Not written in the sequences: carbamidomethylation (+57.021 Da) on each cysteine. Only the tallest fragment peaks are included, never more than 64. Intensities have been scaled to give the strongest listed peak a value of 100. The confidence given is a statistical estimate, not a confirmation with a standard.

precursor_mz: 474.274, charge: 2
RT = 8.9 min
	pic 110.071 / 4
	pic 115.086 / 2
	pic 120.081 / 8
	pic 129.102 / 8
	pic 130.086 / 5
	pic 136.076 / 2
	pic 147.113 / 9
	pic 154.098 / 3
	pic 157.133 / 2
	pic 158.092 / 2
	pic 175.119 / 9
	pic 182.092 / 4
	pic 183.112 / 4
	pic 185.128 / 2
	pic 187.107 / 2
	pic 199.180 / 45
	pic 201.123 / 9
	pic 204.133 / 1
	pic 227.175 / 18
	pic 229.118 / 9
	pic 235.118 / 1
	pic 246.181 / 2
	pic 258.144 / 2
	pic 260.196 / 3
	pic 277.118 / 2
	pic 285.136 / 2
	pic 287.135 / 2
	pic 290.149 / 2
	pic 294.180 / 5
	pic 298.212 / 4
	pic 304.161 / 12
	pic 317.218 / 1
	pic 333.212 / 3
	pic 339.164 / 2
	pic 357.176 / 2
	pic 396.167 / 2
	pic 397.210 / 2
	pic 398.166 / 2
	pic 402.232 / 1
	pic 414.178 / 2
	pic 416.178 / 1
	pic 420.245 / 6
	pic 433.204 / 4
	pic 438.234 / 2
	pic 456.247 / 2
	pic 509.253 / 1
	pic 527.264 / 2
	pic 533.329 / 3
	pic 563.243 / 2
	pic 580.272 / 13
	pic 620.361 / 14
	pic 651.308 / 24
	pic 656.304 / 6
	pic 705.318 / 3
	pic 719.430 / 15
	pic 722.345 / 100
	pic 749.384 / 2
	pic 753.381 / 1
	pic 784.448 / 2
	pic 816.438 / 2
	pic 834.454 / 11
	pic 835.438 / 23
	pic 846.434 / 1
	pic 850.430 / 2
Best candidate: IDVSLSSVK
Est. probability: 99%
Modifications: none | Matched intensity: 22% | Bonds covered: 8 of 8
Marked peaks: 147.113 y1 +K, 246.181 y2 +V, 333.212 y3 +S, 420.245 y4 +S, 533.329 y5 +L, 620.361 y6 +S, 719.430 y7 +V, 834.454 y8 +D, 229.118 b2 +ID, 129.102 y1-H2O, 130.086 y1-NH3, 402.232 y4-H2O, 816.438 y8-H2O, 397.210 b4-H2O, 201.123 a2

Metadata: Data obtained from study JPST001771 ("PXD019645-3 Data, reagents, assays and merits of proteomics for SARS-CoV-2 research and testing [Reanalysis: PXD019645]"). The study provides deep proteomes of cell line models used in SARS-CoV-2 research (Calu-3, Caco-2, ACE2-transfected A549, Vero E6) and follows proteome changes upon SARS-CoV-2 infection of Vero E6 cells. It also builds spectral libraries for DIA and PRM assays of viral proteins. Sample details: material: cells. Peptides were produced with trypsin as the protease. These spectra were measured on Orbitrap Fusion Lumos.